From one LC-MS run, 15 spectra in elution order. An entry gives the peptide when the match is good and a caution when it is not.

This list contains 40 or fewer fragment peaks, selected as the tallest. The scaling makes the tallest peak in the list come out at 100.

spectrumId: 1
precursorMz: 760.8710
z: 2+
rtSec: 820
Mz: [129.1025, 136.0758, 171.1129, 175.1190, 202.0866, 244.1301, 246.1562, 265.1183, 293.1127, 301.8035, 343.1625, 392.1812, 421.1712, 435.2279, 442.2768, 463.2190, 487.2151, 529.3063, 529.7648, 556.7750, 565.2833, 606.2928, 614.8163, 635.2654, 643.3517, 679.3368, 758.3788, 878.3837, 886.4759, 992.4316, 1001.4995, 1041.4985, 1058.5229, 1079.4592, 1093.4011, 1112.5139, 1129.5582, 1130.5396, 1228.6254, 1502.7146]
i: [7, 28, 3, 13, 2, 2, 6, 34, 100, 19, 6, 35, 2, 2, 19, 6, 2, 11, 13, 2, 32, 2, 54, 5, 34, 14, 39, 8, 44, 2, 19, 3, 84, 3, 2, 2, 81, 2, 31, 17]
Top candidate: YEVAGDKDNSPVAR
Conf.: confident
Also possible: none
Modifications: none; Cleavages seen: 12 of 13; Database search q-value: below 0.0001; Protein's organism: Sordaria macrospora; Specificity: one end was not made by the enzyme
Fragment ions:
| m/z | ion |
|---|---|
| 175.12 | y1 +R |
| 246.16 | y2 +A |
| 442.28 | y4 +PV |
| 529.31 | y5 +S |
| 643.35 | y6 +N |
| 758.38 | y7 +D |
| 886.48 | y8 +K |
| 1001.50 | y9 +D |
| 1058.52 | y10 +G |
| 529.76 | y10²⁺ |
| 1129.56 | y11 +A |
| 565.28 | y11²⁺ |
| 1228.63 | y12 +V |
| 614.82 | y12²⁺ |
| 679.34 | y13²⁺ +E |
| 293.11 | b2 +YE |
| 392.18 | b3 +V |
| 463.22 | b4 +A |
| 635.27 | b6 +GD |
| 878.38 | b8 +KD |
| 992.43 | b9 +N |
| 1079.46 | b10 +S |
| 435.23 | y8-NH3²⁺ |
| 1041.50 | y10-NH3 |
| 556.78 | y11-NH3²⁺ |
| 265.12 | a2 |
| 171.11 | internal-VA |
| 244.13 | internal-DK |
| 343.16 | internal-VAGD |
| 136.08 | imm Y |

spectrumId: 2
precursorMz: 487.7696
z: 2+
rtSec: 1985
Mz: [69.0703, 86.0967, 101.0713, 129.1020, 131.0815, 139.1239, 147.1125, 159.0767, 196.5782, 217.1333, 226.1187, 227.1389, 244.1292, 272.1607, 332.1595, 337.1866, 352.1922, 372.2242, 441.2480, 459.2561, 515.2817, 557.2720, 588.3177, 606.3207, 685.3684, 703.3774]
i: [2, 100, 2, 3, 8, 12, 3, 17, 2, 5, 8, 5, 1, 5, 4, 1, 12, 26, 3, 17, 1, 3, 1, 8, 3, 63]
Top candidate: SAIPFSPQK
Conf.: confident
Also possible: none
Modifications: none; Cleavages seen: 6 of 8; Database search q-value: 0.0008; Protein's organism: Sordaria macrospora; Specificity: one end was not made by the enzyme
Fragment ions:
| m/z | ion |
|---|---|
| 147.11 | y1 +K |
| 372.22 | y3 +PQ |
| 459.26 | y4 +S |
| 606.32 | y5 +F |
| 703.38 | y6 +P |
| 352.19 | y6²⁺ |
| 159.08 | b2 +SA |
| 272.16 | b3 +I |
| 129.10 | y1-H2O |
| 441.25 | y4-H2O |
| 588.32 | y5-H2O |
| 685.37 | y6-H2O |
| 131.08 | a2 |
| 226.12 | internal-PQ |
| 332.16 | internal-PFS |
| 557.27 | internal-PFSPQ |
| 86.10 | imm L/I |
| 101.07 | imm Q |

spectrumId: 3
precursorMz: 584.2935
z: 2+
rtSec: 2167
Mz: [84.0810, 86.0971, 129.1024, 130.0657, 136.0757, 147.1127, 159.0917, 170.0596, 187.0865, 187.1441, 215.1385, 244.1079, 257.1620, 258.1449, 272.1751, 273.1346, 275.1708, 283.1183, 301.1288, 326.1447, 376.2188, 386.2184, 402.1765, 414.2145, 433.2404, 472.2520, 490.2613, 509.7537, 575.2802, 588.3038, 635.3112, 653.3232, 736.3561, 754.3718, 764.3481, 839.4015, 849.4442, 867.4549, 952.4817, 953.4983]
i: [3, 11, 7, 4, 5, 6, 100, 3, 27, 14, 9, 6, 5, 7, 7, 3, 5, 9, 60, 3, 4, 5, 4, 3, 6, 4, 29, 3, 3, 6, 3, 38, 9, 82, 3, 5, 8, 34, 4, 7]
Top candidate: GGWLTYGGTQK
Conf.: confident
Also possible: none
Modifications: none; Cleavages seen: 8 of 10; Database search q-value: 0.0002; Protein's organism: Sordaria macrospora; Specificity: one end was not made by the enzyme
Fragment ions:
| m/z | ion |
|---|---|
| 147.11 | y1 +K |
| 275.17 | y2 +Q |
| 376.22 | y3 +T |
| 433.24 | y4 +G |
| 490.26 | y5 +G |
| 653.32 | y6 +Y |
| 754.37 | y7 +T |
| 867.45 | y8 +L |
| 301.13 | b3 +GGW |
| 414.21 | b4 +L |
| 129.10 | y1-H2O |
| 257.16 | y2-H2O |
| 258.14 | y2-NH3 |
| 472.25 | y5-H2O |
| 635.31 | y6-H2O |
| 736.36 | y7-H2O |
| 849.44 | y8-H2O |
| 283.12 | b3-H2O |
| 273.13 | a3 |
| 386.22 | a4 |
| 187.14 | internal-LT-CO |
| 215.14 | internal-LT |
| 244.11 | internal-GW |
| 84.08 | imm K-NH3 |
| 86.10 | imm L/I |
| 136.08 | imm Y |
| 159.09 | imm W |

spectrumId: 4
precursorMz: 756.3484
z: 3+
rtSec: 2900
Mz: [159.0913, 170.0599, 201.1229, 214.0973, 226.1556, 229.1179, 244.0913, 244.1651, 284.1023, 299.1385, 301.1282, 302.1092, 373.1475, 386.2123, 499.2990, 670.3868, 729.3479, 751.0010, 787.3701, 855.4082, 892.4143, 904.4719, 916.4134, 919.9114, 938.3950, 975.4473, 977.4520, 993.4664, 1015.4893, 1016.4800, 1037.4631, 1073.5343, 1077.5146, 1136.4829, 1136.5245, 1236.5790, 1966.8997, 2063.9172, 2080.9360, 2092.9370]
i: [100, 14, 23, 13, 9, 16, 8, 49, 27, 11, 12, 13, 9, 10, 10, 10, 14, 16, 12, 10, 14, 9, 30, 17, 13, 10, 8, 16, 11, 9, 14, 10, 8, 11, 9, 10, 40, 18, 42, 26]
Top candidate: WNEETKEVDVVENENWPK with a sodium ion in place of a proton (+21.982 Da); the site is not settled
Conf.: tentative
Also possible: none
Fragment ions:
| m/z | ion |
|---|---|
| 244.17 | y2 +PK |
| 787.37 | y6 |
| 938.40 | y7 +E[+21.9819] |
| 1037.46 | y8 +V |
| 1136.52 | y9 +V |
| 1966.90 | y16 |
| 2080.94 | y17 +N |
| 301.13 | b2 +WN |
| 226.16 | y2-H2O |
| 2063.92 | y17-NH3 |
| 284.10 | b2-NH3 |
| 201.12 | internal-EV-CO |
| 229.12 | internal-EV |
| 244.09 | internal-NE |
| 159.09 | imm W |

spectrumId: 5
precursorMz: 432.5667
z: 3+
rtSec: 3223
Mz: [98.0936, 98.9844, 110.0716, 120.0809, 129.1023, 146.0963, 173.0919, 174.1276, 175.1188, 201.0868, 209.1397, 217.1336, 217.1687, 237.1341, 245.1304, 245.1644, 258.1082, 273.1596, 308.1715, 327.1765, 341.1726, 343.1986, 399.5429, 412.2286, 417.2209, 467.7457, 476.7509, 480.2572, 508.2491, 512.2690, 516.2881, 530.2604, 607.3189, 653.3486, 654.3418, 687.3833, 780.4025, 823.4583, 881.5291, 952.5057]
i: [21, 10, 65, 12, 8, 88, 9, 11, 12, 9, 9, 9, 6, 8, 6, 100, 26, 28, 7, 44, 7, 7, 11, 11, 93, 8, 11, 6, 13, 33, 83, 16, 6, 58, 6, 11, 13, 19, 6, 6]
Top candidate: [+26.0157]-VFAEGIHVGGQR
Conf.: fairly confident
Also possible: none
Modifications: an acetaldehyde adduct on the N-terminus; Cleavages seen: 8 of 11; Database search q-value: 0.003; Protein's organism: Sordaria macrospora
Fragment ions:
| m/z | ion |
|---|---|
| 175.12 | y1 +R |
| 417.22 | y4 +GGQ |
| 516.29 | y5 +V |
| 653.35 | y6 +H |
| 327.18 | y6²⁺ |
| 823.46 | y8 +GI |
| 412.23 | y8²⁺ |
| 476.75 | y9²⁺ +E |
| 512.27 | y10²⁺ +A |
| 273.16 | b2 +[+26.0157]-VF |
| 530.26 | b5 +AEG |
| 780.40 | b7 +IH |
| 467.75 | y9-H2O²⁺ |
| 245.16 | a2 |
| 173.09 | internal-AE-CO |
| 201.09 | internal-AE |
| 209.14 | internal-HV-CO |
| 237.13 | internal-HV |
| 258.11 | internal-AEG |
| 308.17 | internal-GIH |
| 110.07 | imm H |
| 120.08 | imm F |

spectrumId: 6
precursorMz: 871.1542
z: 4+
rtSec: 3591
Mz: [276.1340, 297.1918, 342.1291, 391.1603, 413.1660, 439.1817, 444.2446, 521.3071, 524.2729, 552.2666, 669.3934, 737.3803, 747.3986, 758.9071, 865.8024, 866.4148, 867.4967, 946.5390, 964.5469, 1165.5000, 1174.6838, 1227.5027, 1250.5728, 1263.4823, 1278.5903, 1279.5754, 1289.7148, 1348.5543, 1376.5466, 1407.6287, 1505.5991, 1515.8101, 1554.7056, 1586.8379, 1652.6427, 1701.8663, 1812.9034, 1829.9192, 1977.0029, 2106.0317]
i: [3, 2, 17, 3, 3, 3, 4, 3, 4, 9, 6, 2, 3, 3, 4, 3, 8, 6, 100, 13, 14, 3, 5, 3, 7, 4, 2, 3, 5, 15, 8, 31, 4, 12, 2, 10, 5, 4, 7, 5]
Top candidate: KPAPLDDEDS[+79.9663]DIEFQDAPEDPIPPTPKPEAK
Conf.: fairly confident
Also possible: none
Modifications: phosphorylation on S10; Cleavages seen: 16 of 30; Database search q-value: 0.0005; Protein's organism: Sordaria macrospora
Fragment ions:
| m/z | ion |
|---|---|
| 444.24 | y4 |
| 669.39 | y6 +PK |
| 867.50 | y8 +PT |
| 964.55 | y9 +P |
| 1174.68 | y11 +PI |
| 1289.71 | y12 +D |
| 1515.81 | y14 +PE |
| 1586.84 | y15 +A |
| 1701.87 | y16 +D |
| 1829.92 | y17 +Q |
| 1977.00 | y18 +F |
| 2106.03 | y19 +E |
| 297.19 | b3 +KPA |
| 737.38 | b7 |
| 866.41 | b8 +E |
| 1263.48 | b11 +DS[+79.9663]D |
| 1376.55 | b12 +I |
| 1505.60 | b13 +E |
| 946.54 | y9-H2O |
| 1812.90 | y17-NH3 |
| 1165.50 | b11-H3PO4 |
| 1278.59 | b12-H3PO4 |
| 1407.63 | b13-H3PO4 |
| 1554.71 | b14-H3PO4 |
| 276.13 | internal-FQ |
| 342.13 | internal-PED |
| 391.16 | internal-FQD |
| 413.17 | internal-DAPE |
| 439.18 | internal-PEDP |
| 521.31 | internal-PPTPK |
| 552.27 | internal-PEDPI |

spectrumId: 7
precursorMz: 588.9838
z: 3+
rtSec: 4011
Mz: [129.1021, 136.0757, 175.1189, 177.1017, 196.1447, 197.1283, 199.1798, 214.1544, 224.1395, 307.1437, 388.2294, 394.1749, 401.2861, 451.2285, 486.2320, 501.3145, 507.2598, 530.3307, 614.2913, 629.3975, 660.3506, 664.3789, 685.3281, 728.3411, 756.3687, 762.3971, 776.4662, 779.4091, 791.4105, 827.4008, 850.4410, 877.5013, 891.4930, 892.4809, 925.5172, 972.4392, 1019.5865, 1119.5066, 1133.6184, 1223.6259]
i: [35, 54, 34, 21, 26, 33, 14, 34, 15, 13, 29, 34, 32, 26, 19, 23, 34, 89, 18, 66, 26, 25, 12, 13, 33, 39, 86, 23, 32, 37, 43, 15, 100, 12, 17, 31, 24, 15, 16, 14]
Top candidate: QLGFGENKDFVELLR
Conf.: confident
Also possible: none
Modifications: none; Cleavages seen: 9 of 14; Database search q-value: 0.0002; Protein's organism: Sordaria macrospora; Specificity: one end was not made by the enzyme
Fragment ions:
| m/z | ion |
|---|---|
| 175.12 | y1 +R |
| 401.29 | y3 +LL |
| 530.33 | y4 +E |
| 629.40 | y5 +V |
| 776.47 | y6 +F |
| 891.49 | y7 +D |
| 1019.59 | y8 +K |
| 660.35 | y11²⁺ +GEN |
| 762.40 | y13²⁺ +GF |
| 224.14 | b2-H2O |
| 486.23 | b5-NH3 |
| 614.29 | b6-H2O |
| 728.34 | b7-H2O |
| 972.44 | b9-NH3 |
| 1119.51 | b10-NH3 |
| 214.15 | a2 |

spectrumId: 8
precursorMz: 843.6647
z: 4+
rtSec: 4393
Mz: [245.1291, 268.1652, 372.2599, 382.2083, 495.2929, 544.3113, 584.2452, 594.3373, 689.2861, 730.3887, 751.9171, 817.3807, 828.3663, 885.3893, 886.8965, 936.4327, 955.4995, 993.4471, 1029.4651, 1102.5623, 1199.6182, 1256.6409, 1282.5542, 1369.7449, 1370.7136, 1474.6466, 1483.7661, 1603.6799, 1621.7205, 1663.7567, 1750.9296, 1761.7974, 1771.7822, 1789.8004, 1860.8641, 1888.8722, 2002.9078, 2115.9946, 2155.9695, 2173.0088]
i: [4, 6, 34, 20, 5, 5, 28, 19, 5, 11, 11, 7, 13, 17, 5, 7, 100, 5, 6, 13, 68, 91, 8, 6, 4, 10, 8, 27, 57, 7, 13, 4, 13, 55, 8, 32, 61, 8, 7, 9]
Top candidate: [-18.0106]-ELDPDHKPDFTNTEPAVNIGPFPQWGDPKK
Conf.: doubtful
Also possible: none
Fragment ions:
| m/z | ion |
|---|---|
| 372.26 | y3 +PKK |
| 544.31 | y5 +GD |
| 730.39 | y6 +W |
| 955.50 | y8 +PQ |
| 1102.56 | y9 +F |
| 1199.62 | y10 +P |
| 1256.64 | y11 +G |
| 1483.77 | y13 +NI |
| 1750.93 | y16 +PAV |
| 689.29 | b6 |
| 817.38 | b7 +K |
| 1029.47 | b9 +PD |
| 1621.72 | b14 |
| 1789.80 | b16 +PA |
| 1888.87 | b17 +V |
| 2002.91 | b18 +N |
| 2115.99 | b19 +I |
| 2173.01 | b20 +G |
| 1474.65 | b13-H2O |
| 1771.78 | b16-H2O |
| 886.90 | b16-NH3²⁺ |
| 936.43 | b17-NH3²⁺ |
| 993.45 | b18-NH3²⁺ |
| 2155.97 | b20-NH3 |
| 1761.80 | a16 |
| 1860.86 | a17 |
| 245.13 | internal-PF |
| 268.17 | internal-PAV |
| 382.21 | internal-PAVN |
| 495.29 | internal-PAVNI |
| 584.25 | internal-PQWGD |

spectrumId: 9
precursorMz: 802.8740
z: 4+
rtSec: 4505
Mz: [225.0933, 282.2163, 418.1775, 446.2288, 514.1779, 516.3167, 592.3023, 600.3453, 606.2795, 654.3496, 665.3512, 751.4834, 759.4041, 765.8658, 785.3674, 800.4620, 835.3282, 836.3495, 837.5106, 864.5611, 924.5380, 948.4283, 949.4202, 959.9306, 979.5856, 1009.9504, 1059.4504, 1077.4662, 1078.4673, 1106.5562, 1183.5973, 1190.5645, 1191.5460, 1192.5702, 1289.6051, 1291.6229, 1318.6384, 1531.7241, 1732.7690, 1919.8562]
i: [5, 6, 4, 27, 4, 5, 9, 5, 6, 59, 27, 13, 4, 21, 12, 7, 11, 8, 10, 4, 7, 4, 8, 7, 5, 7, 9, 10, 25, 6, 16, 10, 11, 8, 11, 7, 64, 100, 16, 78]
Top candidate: EIPHEGPMADLVWSDPDPDRDEFSLSPR with an M+1 precursor
Conf.: fairly confident
Also possible: none
Modifications: none; Cleavages seen: 8 of 27; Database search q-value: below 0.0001; Protein's organism: Sordaria macrospora
Fragment ions:
| m/z | ion |
|---|---|
| 1106.56 | y9 |
| 1318.64 | y11 +PD |
| 765.87 | y13²⁺ +PD |
| 1732.77 | y15 +SD |
| 959.93 | y16²⁺ +W |
| 606.28 | b5 |
| 1077.47 | b10 |
| 1190.56 | b11 +L |
| 1289.61 | b12 +V |
| 1059.45 | b10-H2O |
| 1078.47 | b10+i |

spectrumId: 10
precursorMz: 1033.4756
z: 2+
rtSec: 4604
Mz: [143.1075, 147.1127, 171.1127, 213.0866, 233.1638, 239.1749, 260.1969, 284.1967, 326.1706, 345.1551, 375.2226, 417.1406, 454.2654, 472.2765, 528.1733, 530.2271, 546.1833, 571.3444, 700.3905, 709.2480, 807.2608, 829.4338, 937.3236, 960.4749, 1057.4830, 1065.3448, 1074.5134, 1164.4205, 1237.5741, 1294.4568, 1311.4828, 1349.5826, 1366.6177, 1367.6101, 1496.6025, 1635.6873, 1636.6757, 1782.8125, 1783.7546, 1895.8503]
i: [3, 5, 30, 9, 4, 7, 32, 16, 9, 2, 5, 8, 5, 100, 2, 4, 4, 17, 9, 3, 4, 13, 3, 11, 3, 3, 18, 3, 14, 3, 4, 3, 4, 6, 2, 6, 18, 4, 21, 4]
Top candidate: VALFN[-17.0265]GDEYNMEEVPDLK
Conf.: leaning
Also possible: none
Fragment ions:
| m/z | ion |
|---|---|
| 147.11 | y1 +K |
| 260.20 | y2 +L |
| 375.22 | y3 +D |
| 472.28 | y4 +P |
| 571.34 | y5 +V |
| 700.39 | y6 +E |
| 829.43 | y7 +E |
| 960.47 | y8 +M |
| 1074.51 | y9 +N |
| 1237.57 | y10 +Y |
| 1366.62 | y11 +E |
| 1635.69 | y14 +N[-17.0265]GD |
| 1895.85 | y16 +LF |
| 171.11 | b2 +VA |
| 284.20 | b3 +L |
| 454.27 | y4-H2O |
| 1057.48 | y9-NH3 |
| 1349.58 | y11-NH3 |
| 213.09 | internal-PD |
| 326.17 | internal-EVP |
| 417.14 | internal-FN[-17.0265]GD |
| 1367.61 | y11+i |

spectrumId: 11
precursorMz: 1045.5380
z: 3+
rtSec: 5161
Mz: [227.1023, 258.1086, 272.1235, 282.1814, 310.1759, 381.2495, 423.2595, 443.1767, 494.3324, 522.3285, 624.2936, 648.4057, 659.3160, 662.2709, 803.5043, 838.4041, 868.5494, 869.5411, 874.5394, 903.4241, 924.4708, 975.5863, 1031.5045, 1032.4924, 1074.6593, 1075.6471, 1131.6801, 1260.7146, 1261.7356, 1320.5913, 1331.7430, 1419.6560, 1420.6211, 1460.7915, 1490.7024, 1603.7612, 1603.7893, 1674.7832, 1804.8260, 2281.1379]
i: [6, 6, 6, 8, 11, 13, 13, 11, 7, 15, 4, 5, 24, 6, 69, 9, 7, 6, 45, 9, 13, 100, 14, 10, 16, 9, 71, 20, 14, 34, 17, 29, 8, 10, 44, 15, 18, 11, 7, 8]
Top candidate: LRD[-18.0106]EYPFGASSDVALAEAEGVTAPAIVLYK
Conf.: leaning
Also possible: LRDE[-18.0106]YPFGASSDVALAEAEGVTAPAIVLYK (doubtful)
The doubt is over which residue is modified.
Protein's organism: Sordaria macrospora
Fragment ions under the best match:
| m/z | ion |
|---|---|
| 310.18 | y2 +YK |
| 423.26 | y3 +L |
| 522.33 | y4 +V |
| 803.50 | y7 +PAI |
| 874.54 | y8 +A |
| 975.59 | y9 +T |
| 1074.66 | y10 +V |
| 1131.68 | y11 +G |
| 1260.71 | y12 +E |
| 1331.74 | y13 +A |
| 1460.79 | y14 +E |
| 659.32 | b5 |
| 903.42 | b7 +PF |
| 1031.50 | b9 +GA |
| 1320.59 | b12 +SSD |
| 1419.66 | b13 +V |
| 1490.70 | b14 +A |
| 1603.76 | b15 +L |
| 1674.78 | b16 +A |
| 258.11 | internal-AEG |
| 272.12 | internal-AEA |
| 282.18 | internal-PAI |
| 381.25 | internal-PAIV |
| 494.33 | internal-PAIVL |

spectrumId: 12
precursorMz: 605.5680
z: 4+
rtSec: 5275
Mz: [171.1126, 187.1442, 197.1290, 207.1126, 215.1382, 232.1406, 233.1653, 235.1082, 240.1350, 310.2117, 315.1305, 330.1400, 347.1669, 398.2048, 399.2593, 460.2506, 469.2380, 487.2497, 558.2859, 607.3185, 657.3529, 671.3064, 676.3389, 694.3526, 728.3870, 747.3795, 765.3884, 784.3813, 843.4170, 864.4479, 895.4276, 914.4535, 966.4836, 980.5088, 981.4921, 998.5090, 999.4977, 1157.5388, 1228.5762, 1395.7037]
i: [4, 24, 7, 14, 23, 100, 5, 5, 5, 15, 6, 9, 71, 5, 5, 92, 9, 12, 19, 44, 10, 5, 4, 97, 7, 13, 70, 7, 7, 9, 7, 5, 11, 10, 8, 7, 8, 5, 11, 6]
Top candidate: LTIANEADAVKEASAAVASFIN[+0.9840]GR
Conf.: fairly confident
Also possible: none
Modifications: deamidation on N22; Cleavages seen: 10 of 23; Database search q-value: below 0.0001; Protein's organism: Sordaria macrospora
Fragment ions:
| m/z | ion |
|---|---|
| 232.14 | y2 +GR |
| 347.17 | y3 +N[+0.9840] |
| 460.25 | y4 +I |
| 607.32 | y5 +F |
| 694.35 | y6 +S |
| 765.39 | y7 +A |
| 864.45 | y8 +V |
| 215.14 | b2 +LT |
| 399.26 | b4 +IA |
| 998.51 | b10 |
| 980.51 | b20²⁺ |
| 330.14 | y3-NH3 |
| 676.34 | y6-H2O |
| 747.38 | y7-H2O |
| 197.13 | b2-H2O |
| 310.21 | b3-H2O |
| 981.49 | b10-NH3 |
| 1395.70 | b14-H2O |
| 187.14 | a2 |
| 171.11 | internal-AV |
| 207.11 | internal-SF-CO |
| 235.11 | internal-SF |
| 315.13 | internal-ANE |

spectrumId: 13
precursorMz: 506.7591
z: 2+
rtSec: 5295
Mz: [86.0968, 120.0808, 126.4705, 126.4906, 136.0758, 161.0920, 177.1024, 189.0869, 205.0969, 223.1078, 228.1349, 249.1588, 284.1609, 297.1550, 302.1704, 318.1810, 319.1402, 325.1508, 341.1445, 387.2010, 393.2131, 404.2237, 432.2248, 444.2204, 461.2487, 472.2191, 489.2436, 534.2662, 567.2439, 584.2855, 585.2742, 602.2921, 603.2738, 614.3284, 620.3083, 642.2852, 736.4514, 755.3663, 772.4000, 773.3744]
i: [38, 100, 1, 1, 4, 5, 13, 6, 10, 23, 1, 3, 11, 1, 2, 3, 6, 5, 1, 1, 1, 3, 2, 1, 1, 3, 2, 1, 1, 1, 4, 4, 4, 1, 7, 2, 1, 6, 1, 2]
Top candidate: TSIFGNLGFG
Conf.: leaning
Also possible: none
Fragment ions:
| m/z | ion |
|---|---|
| 223.11 | y2 +FG |
| 393.21 | y4 +LG |
| 189.09 | b2 +TS |
| 302.17 | b3 +I |
| 620.31 | b6 +FGN |
| 205.10 | y2-H2O |
| 284.16 | b3-H2O |
| 602.29 | b6-H2O |
| 603.27 | b6-NH3 |
| 772.40 | b8-H2O |
| 161.09 | a2 |
| 228.13 | internal-NL |
| 318.18 | internal-IFG |
| 319.14 | internal-FGN |
| 432.22 | internal-IFGN |
| 86.10 | imm L/I |
| 120.08 | imm F |

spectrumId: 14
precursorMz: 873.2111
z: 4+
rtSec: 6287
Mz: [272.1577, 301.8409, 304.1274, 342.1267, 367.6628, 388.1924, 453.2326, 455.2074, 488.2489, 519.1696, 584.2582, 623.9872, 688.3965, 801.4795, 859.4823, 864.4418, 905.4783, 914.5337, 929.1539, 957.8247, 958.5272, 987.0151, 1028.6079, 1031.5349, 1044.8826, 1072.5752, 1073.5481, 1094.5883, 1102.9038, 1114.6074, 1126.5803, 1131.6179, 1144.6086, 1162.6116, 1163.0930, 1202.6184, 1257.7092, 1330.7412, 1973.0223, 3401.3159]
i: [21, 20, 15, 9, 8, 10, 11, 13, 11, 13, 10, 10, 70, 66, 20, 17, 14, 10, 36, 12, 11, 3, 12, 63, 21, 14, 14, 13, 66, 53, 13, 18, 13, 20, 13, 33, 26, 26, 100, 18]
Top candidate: LASSFLSPISYHTLPPLAAIDTQNLLTTTLPR and a calcium ion in place of two protons (+37.947 Da), position not fixed by the fragments
Conf.: tentative
Also possible: none
Fragment ions:
| m/z | ion |
|---|---|
| 688.40 | y6 |
| 801.48 | y7 +L |
| 1028.61 | y9 +NL |
| 1257.71 | y11 +TQ |
| 1973.02 | y18 |
| 987.02 | y18²⁺ |
| 1162.61 | y21²⁺ +HTL |
| 957.82 | y26³⁺ |
| 1073.55 | y29³⁺ +SFL |
| 272.16 | b3 +LAS |
| 488.25 | b5-H2O |

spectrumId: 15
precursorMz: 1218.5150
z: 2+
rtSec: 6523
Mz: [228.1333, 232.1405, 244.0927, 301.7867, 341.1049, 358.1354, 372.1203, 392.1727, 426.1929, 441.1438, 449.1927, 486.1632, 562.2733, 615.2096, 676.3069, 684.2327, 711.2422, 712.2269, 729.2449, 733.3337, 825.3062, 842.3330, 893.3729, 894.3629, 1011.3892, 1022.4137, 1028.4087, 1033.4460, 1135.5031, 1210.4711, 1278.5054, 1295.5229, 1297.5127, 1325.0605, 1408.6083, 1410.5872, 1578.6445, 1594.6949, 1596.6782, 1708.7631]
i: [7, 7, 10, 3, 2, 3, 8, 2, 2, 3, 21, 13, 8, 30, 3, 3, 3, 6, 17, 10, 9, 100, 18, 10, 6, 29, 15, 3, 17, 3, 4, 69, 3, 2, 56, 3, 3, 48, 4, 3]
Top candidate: C[+39.9949]DLNENLWLC[+57.0215]LEC[+57.0215]GNLGC[+57.0215]GR
Conf.: leaning
Also possible: none
Fragment ions:
| m/z | ion |
|---|---|
| 232.14 | y2 +GR |
| 392.17 | y3 +C[+57.0215] |
| 449.19 | y4 +G |
| 562.27 | y5 +L |
| 676.31 | y6 +N |
| 733.33 | y7 +G |
| 893.37 | y8 +C[+57.0215] |
| 1022.41 | y9 +E |
| 1135.50 | y10 +L |
| 1295.52 | y11 +C[+57.0215] |
| 1408.61 | y12 +L |
| 1594.69 | y13 +W |
| 372.12 | b3 +C[+39.9949]DL |
| 486.16 | b4 +N |
| 615.21 | b5 +E |
| 729.24 | b6 +N |
| 842.33 | b7 +L |
| 1028.41 | b8 +W |
| 1278.51 | y11-NH3 |
| 711.24 | b6-H2O |
| 712.23 | b6-NH3 |
| 825.31 | b7-NH3 |
| 1011.39 | b8-NH3 |
| 228.13 | internal-LN |
| 244.09 | internal-NE |
| 358.14 | internal-NEN |

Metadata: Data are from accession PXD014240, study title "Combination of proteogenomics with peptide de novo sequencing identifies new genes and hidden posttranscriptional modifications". Sample origin: Sordaria macrospora. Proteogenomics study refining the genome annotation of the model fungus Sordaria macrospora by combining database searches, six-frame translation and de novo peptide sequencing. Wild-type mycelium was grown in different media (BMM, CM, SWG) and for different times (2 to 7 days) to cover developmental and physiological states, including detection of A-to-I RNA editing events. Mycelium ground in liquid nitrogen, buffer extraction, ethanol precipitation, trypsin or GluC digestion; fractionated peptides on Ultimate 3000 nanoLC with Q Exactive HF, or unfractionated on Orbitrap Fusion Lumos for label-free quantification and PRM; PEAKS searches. Experimental condition: strain: R19027 (wild type); genotype: wild type; genome: PRJNA391581; material: mycelium; time: 7 days; medium: BMM liquid medium; method: trypsin digestion, pH 8. The proteins were cleaved with trypsin.